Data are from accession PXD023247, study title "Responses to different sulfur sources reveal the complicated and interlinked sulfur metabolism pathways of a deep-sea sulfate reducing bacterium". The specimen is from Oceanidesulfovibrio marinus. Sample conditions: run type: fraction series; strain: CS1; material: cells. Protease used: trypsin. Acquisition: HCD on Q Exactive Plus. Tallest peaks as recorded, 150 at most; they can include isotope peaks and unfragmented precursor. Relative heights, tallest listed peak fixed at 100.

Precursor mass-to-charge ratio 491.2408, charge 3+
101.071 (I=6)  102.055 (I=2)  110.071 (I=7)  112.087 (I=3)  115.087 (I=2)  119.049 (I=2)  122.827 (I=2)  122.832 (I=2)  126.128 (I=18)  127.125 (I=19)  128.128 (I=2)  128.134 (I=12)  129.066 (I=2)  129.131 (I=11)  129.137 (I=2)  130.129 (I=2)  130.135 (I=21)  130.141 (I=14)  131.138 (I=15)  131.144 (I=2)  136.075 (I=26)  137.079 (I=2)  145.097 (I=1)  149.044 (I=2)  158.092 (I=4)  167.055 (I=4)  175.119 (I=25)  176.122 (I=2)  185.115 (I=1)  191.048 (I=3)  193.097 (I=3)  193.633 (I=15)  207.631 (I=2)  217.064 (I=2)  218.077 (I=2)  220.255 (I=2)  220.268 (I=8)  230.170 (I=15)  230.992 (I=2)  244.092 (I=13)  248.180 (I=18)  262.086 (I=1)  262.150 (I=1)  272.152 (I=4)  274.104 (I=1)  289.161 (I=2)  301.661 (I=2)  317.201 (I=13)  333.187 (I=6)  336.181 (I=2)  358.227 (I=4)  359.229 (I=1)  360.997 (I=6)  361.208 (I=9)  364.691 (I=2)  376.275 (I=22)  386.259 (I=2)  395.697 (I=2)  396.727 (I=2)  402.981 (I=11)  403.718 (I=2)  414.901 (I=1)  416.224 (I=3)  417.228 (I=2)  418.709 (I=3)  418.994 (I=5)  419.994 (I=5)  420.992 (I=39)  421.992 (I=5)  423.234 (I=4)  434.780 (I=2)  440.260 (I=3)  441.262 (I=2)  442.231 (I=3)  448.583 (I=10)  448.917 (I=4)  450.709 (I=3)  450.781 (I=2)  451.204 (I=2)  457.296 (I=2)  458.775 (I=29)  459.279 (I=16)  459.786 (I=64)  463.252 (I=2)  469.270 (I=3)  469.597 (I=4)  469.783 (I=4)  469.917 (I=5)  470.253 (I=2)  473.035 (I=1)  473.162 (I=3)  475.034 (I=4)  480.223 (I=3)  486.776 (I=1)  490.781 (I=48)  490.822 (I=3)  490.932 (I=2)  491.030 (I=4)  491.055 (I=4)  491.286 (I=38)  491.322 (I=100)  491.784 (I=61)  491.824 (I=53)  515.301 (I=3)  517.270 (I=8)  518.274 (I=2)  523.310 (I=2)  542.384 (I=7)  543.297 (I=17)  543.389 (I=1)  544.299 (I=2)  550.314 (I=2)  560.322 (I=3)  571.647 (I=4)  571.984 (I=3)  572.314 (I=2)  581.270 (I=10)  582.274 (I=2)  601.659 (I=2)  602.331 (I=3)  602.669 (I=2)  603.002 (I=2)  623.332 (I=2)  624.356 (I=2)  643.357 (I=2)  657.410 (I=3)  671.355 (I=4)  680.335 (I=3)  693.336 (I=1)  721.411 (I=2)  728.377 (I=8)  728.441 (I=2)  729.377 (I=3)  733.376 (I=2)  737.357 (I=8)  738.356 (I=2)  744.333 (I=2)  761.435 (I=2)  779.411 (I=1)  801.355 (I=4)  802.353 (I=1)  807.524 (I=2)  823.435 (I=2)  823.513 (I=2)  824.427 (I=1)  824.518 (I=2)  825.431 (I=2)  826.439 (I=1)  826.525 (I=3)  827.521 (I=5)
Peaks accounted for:
- y1 +R, 175.12
- y2 +S, 262.15
- y3 +A, 333.19
- y4 +M(+15.99), 480.22
- y5 +T, 581.27
- y6 +Y, 744.33
- y7 +G, 801.36
- b1 +(+229.16)-S, 317.20
- b3 +PE, 543.30
- b4 +Q, 671.36
- b5 +G, 728.38
- y1-NH3, 158.09
- y4-CH4SO, 416.22
- y5-CH4SO, 517.27
- y6-CH4SO, 680.34
- y7-CH4SO, 737.36
- a2, 386.26
- a3, 515.30
- a4, 643.36
- imm(Q), 101.07
- imm(E), 102.06
- imm(R-NH3), 112.09
- imm(Y), 136.08
- whole tag, 230.17
- reporter ion, 126.13
- reporter ion, 127.13
- reporter ion, 128.13
- reporter ion, 128.13
- reporter ion, 129.13
- reporter ion, 129.14
- reporter ion, 130.13
- reporter ion, 130.14
- reporter ion, 130.14
- reporter ion, 131.14
- reporter ion, 131.14
- imm(Y) isotope, 137.08
- y1 isotope, 176.12
- y4-CH4SO isotope, 417.23
- y5-CH4SO isotope, 518.27
- b3 isotope, 544.30
- y5 isotope, 582.27
- b5 isotope, 729.38
- y7-CH4SO isotope, 738.36
- y7 isotope, 802.35
Candidate sequences:
  (+229.16)-SPEQGYTM(+15.99)ASR, near certain, 99%
PTMs: a TMT 6/10/11-plex tag on the N-terminus and oxidation on M8
Error: +2.0 ppm
Bond coverage: 9 of 10
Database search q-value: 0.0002
Measured neutral mass: 1470.701 Da
Order taken from the database: P2-E3